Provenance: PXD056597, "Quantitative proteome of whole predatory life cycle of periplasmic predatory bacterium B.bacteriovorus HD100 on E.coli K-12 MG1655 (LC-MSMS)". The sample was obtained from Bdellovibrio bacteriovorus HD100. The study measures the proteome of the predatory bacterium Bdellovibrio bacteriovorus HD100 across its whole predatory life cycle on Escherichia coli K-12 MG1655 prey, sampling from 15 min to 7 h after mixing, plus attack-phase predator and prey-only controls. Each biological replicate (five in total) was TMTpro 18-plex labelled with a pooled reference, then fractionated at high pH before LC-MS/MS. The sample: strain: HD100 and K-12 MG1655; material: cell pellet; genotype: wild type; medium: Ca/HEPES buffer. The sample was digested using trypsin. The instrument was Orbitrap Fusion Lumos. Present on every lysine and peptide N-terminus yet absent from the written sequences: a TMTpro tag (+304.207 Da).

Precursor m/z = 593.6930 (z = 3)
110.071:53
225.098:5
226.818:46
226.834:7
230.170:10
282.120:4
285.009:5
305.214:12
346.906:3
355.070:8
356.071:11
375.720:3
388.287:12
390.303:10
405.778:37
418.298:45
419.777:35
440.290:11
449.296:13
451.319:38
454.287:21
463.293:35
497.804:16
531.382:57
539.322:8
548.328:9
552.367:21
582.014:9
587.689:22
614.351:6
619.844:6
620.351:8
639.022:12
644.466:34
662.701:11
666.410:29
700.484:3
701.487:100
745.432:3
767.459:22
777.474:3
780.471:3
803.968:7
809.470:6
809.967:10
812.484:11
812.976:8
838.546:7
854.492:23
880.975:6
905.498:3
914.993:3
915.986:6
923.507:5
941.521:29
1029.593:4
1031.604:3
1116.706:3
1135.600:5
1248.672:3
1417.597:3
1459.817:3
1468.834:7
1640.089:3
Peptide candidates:
  LIIGHSSTNTK (confidence 99%)
Elemental formula: C66[13C]14H137N17[15N]4O23; Precursor mass error: +1.4 ppm; Share of listed intensity explained: 67%; Bond coverage: 10 of 10; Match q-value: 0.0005; From protein: PLD phosphodiesterase domain-containing protein (Bd1257, Q6MNJ6); Protein positions: 438-448; Organism: Bdellovibrio bacteriovorus; Observed mass: 1778.057 Da; Stretches of unproven order: none
Ions assigned: 110.07: immonium H, 225.10: int. HS, 282.12: int. GHS, 305.21: whole tag, 375.72: y4-NH3++, 390.30: a1+, 418.30: b1+, 419.78: b5++, 451.32: y1+, 454.29: b6-H2O++, 463.29: b6++, 497.80: b7-H2O++, 531.38: b2+, 548.33: b8-H2O++, 552.37: y2+, 587.69: p-H2O+++, 614.35: b9++, 644.47: b3+, 666.41: y3+, 701.49: b4+, 767.46: y4+, 838.55: b5+, 854.49: y5+, 923.51: y6-H2O+, 941.52: y6+, 1135.60: y8+